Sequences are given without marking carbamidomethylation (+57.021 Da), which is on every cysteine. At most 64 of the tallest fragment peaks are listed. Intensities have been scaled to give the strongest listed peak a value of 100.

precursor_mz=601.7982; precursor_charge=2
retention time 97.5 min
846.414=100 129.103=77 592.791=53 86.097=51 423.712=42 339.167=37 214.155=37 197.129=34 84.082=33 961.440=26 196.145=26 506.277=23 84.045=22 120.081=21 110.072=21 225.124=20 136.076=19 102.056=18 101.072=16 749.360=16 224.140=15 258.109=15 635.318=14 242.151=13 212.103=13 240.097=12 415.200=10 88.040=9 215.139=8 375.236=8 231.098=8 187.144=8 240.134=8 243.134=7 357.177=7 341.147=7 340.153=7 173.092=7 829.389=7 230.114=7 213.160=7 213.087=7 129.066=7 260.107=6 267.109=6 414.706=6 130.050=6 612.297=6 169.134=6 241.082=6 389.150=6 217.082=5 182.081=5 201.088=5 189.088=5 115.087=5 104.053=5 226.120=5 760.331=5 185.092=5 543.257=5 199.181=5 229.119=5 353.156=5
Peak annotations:
375.236  y3
506.277  y4
635.318  y5
749.360  y6
846.414  y7
423.712  y7++
961.440  y8
242.151  b2
357.177  b3
543.257  b9++
829.389  y7-NH3
414.706  y7-H2O++
415.200  y7-NH3++
224.140  b2-H2O
225.124  b2-NH3
339.167  b3-H2O
340.153  b3-NH3
101.072  a1
214.155  a2
592.791  p-H2O++
185.092  int(DP-CO)
212.103  int(PN)
213.087  int(DP)
229.119  int(LD)
341.147  int(PNE)
84.045  imm E-H2O
86.097  imm L/I
88.040  imm D
102.056  imm E
104.053  imm M
Best match: QLDPNEMRTV
How sure: near certain, 99%
Next best: -
Modifications: none
Calculated monoisotopic mass: 1201.5761 Da
From protein: Sacsin (SACS, Q9NZJ4)
Protein positions: 3868-3877
Precursor neutral mass: 1201.582 Da

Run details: Source organism: Homo sapiens. Conditions of this sample: material: glioblastoma cell line cells. Peptide fragmentation: HCD.